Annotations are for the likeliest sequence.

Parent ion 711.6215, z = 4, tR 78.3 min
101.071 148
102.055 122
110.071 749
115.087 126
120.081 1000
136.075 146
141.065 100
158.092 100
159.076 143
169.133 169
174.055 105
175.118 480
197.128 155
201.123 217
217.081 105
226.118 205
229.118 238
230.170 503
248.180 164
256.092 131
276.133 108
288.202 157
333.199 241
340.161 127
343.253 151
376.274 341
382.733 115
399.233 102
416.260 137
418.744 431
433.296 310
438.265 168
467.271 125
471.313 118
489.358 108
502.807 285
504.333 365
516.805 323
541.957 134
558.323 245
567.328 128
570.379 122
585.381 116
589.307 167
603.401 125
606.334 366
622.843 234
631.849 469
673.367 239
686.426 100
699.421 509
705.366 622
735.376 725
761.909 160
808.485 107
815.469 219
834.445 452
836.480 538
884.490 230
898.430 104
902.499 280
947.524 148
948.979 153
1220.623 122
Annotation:
- 175.118: y1+ +R
- 288.202: y2+ +L
- 416.260: y3+ +Q
- 606.334: y4+ +W[Trp->Kynurenin]
- 735.376: y5+ +E
- 834.445: y6+ +V
- 947.524: y7+ +L
- 1220.623: y10+ +GTD
- 343.253: b1+ +[TMT6plex]-L
- 471.313: b2+ +Q
- 570.379: b3+ +V
- 699.421: b4+ +E
- 836.480: b5+ +H
- 418.744: b5++
- 467.271: b6++ +P
- 516.805: b7++ +V
- 567.328: b8++ +T
- 631.849: b9++ +E
- 705.366: b10++ +M[Oxidation]
- 761.909: b11++ +I
- 948.979: b15++
- 158.092: y1-NH3+
- 399.233: y3-NH3+
- 589.307: y4-NH3+
- 558.323: b8-H2O++
- 622.843: b9-H2O++
- 808.485: a5+
- 141.065: TG-H2O internal
- 159.076: TG internal
- 169.133: PV-CO internal
- 197.128: PV internal
- 201.123: VT internal
- 217.081: TD internal
- 229.118: VE internal
- 101.071: imm(Q)
- 102.055: imm(E)
- 110.071: imm(H)
- 230.170: intact tag
Best candidate: [TMT6plex]-LQVEHPVTEM[Oxidation]ITGTDLVEW[Trp->Kynurenin]QLR
Match probability: 0.90
Mods: a TMT 6/10/11-plex tag on the N-terminus, oxidation on M10 and oxidation to kynurenine on W19; Formula: C122[13C]4H204N31[15N]O40S; Theoretical neutral mass: 2842.4738 Da; Precursor mass error: -5.9 ppm; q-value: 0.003; Taxon: Mus musculus; Neutral mass: 2842.457 Da

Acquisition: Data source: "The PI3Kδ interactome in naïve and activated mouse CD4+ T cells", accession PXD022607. Sample source (organism): Mus musculus. Experimental condition: material: CD4+ T cell blasts; extract: streptavidin affinity purification; mixed: p110δ-AviTag vs control pull-down, unstimulated vs TCR-stimulated. Digestion was done with trypsin. Instrument and fragmentation method: Q Exactive Plus, HCD.